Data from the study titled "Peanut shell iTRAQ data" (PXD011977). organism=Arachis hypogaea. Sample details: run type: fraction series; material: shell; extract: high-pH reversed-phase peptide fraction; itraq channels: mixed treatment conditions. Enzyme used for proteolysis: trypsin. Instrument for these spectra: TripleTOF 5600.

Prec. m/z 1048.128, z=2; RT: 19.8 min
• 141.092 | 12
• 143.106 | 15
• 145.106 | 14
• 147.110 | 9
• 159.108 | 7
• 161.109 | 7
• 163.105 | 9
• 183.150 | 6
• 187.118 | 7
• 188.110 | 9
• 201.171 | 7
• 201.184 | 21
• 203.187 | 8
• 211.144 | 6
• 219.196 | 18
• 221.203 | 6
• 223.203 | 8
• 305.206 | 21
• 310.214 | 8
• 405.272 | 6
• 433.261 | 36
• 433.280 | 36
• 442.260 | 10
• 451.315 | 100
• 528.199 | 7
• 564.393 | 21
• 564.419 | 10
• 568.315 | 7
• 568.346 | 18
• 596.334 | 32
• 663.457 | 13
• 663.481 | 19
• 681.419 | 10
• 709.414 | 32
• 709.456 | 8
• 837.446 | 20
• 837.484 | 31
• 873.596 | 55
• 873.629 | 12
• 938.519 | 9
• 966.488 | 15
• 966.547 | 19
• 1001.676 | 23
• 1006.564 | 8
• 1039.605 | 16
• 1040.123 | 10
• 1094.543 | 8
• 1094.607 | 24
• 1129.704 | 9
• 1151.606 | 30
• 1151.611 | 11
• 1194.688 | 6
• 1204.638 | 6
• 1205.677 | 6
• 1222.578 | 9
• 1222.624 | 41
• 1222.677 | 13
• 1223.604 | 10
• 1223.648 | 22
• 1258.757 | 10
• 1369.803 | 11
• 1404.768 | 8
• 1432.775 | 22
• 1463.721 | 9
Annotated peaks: 451.315 = y1 +K[+304.2054] | 564.393 = y2 +I | 663.481 = y3 +V | 873.596 = y5 +PI | 1001.676 = y7 +GA | 1129.704 = y8 +Q | 1258.757 = y9 +E | 433.261 = b1 +[+304.2054]-Q | 596.334 = b2 +Y | 709.414 = b3 +I | 837.484 = b4 +Q | 1151.606 = b7 +EQG | 1222.624 = b8 +A | 1432.775 = b10 +PI | 1369.803 = y10-NH3 | 1204.638 = b8-H2O | 405.272 = a1 | 568.346 = a2 | 681.419 = a3 | 1404.768 = a10 | 1039.605 = p-NH3²⁺ | 183.150 = internal-PI-CO | 211.144 = internal-PI | 310.214 = internal-PIV
Match: [+304.2054]-QYIQEQGAPIVIK[+304.2054] (confidence 0.99)
Mods: an iTRAQ 8-plex tag on the N-terminus and an iTRAQ 8-plex tag on K13
Elemental formula: C82[13C]14H159N23[15N]2O26
Share of listed intensity explained: 54%
Backbone bonds with an ion: 11 of 12
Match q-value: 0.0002
Source protein: Phosphoribosylamine--glycine ligase (Ahy_A02g005670, A0A445E7J0)
Taxon: Arachis hypogaea
Neutral mass: 2094.241 Da